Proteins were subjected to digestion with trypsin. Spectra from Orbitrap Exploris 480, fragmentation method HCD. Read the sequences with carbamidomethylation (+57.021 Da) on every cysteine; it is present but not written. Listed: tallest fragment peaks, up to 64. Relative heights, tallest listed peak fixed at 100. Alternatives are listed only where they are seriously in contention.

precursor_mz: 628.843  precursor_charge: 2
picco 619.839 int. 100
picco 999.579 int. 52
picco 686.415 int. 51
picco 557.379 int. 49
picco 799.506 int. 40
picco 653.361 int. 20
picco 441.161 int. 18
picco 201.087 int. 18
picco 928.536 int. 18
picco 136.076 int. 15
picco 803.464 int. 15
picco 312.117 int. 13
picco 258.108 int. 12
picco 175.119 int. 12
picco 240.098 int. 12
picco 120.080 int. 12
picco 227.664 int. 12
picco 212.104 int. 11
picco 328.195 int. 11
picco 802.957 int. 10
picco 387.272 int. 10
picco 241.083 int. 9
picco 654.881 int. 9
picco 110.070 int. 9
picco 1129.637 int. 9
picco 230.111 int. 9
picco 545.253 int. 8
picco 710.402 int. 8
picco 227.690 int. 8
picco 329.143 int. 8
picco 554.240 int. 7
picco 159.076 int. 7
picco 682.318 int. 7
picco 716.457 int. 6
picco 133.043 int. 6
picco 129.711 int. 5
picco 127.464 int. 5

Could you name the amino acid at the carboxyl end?
R = arginine.

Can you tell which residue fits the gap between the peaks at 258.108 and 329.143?
Spacing 71.035 -> alanine (A), residue mass 71.037.

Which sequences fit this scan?
QEAELEGLLVR
Match probability: 99%

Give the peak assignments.
175.12 y1 +R; 387.27 y3 +LV; 557.38 y5 +GL; 686.42 y6 +E; 799.51 y7 +L; 928.54 y8 +E; 999.58 y9 +A; 258.11 b2 +QE; 329.14 b3 +A; 240.10 b2-H2O; 241.08 b2-NH3; 312.12 b3-NH3; 441.16 b4-NH3; 554.24 b5-NH3; 230.11 a2; 619.84 precursor-H2O²⁺; 201.09 internal EA

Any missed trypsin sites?
None were missed.

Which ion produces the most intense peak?
The peak at m/z 619.839 comes from precursor-H2O²⁺, that is, the whole peptide after loss of water.

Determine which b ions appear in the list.
b2 and b3.

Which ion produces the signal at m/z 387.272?
The peak at m/z 387.272 is assigned to y3, which represents the last 3 residues (LVR), charge 1+.